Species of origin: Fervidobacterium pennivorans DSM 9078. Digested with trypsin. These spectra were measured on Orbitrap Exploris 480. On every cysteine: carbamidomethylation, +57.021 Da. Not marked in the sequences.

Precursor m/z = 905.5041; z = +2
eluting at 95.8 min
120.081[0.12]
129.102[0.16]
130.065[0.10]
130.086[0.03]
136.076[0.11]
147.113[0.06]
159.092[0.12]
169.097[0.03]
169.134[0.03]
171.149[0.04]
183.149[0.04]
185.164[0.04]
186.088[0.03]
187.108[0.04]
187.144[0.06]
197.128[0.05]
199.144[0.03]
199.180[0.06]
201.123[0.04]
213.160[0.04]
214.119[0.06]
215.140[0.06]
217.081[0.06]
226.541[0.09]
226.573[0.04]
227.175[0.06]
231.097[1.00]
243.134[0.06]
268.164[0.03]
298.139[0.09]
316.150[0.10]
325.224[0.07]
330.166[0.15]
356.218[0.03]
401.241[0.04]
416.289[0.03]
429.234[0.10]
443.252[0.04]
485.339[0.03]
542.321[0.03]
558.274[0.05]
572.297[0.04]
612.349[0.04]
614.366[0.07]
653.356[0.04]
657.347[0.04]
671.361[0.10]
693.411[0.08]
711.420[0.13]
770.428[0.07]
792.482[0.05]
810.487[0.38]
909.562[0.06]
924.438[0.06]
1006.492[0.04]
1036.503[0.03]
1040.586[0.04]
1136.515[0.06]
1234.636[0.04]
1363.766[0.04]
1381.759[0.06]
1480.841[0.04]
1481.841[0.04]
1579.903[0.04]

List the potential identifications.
{"VSEIIEVPVKWTVVPD": "99%"}

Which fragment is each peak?
231.10 [y2]; 330.17 [y3]; 711.42 [PVKWTV internal]; 159.09 [immonium W]; 671.36 [b6]; 429.23 [b4]; 316.15 [b3]; 298.14 [b3-H2O]; 770.43 [b7]; 325.22 [PVK internal]; 199.18 [II-CO internal]; 227.18 [II internal]; 215.14 [EI-CO internal]; 243.13 [EI internal]; 217.08 [SE internal]; 197.13 [VP internal]; 171.15 [VV-CO internal]; 1481.84 [b13 isotope]; 1480.84 [b13]; 401.24 [a4]; 1040.59 [y9]; 653.36 [b6-H2O]; 612.35 [PVKWT internal]; 1363.77 [b12-H2O]; 443.25 [SEII internal]; 201.12 [TV internal]; 1579.90 [b14]; 187.11 [b2]; 542.32 [b5]; 356.22 [EII internal]; 199.14 [VV internal]; 169.10 [b2-H2O]; 169.13 [VP-CO internal]